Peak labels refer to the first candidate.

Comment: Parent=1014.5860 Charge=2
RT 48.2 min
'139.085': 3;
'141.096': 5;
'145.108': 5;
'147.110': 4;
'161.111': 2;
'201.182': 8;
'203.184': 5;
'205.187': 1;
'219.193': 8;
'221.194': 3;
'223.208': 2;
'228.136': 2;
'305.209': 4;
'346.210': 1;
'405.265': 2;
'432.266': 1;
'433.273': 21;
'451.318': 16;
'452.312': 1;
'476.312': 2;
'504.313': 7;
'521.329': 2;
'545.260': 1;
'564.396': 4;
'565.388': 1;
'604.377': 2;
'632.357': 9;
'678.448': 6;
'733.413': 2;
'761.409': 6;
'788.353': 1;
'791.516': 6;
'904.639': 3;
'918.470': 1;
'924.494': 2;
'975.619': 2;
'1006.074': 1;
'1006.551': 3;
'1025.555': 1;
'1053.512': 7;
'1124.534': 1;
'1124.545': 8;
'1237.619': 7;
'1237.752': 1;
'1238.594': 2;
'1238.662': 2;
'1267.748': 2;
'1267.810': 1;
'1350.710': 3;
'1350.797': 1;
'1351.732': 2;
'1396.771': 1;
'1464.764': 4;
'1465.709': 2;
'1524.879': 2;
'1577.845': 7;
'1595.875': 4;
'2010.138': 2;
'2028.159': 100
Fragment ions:
mz,ion
451.318,y1
564.396,y2
678.448,y3
791.516,y4
1267.748,y8
1524.879,y10
1595.875,y11
433.273,b1
504.313,b2
632.357,b3
761.409,b4
1053.512,b6
1124.545,b7
1237.619,b8
1350.710,b9
1464.764,b10
1577.845,b11
476.312,a2
604.377,a3
733.413,a4
1006.074,precursor-NH3(2+)
2028.159,precursor
Candidates:
  [+304.2054]-QAQEYEALLNIK[+304.2054] | very high
Bond coverage: 10 of 11 | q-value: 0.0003 | Protein match: Keratin, type I cytoskeletal 18 (KRT18, P05783) | Residues: 359-370 | Organism: Homo sapiens | Precursor neutral mass: 2027.157 Da

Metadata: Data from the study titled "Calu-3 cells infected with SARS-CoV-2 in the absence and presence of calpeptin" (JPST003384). The specimen is from Homo sapiens. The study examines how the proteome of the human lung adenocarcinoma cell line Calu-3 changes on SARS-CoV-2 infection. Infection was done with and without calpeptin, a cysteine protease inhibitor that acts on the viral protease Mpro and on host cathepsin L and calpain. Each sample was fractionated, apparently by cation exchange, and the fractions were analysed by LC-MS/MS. The sample: strain: Calu-3; material: cells. Digestion of the proteins employed trypsin. The experiment used TripleTOF 5600 as its mass spectrometer.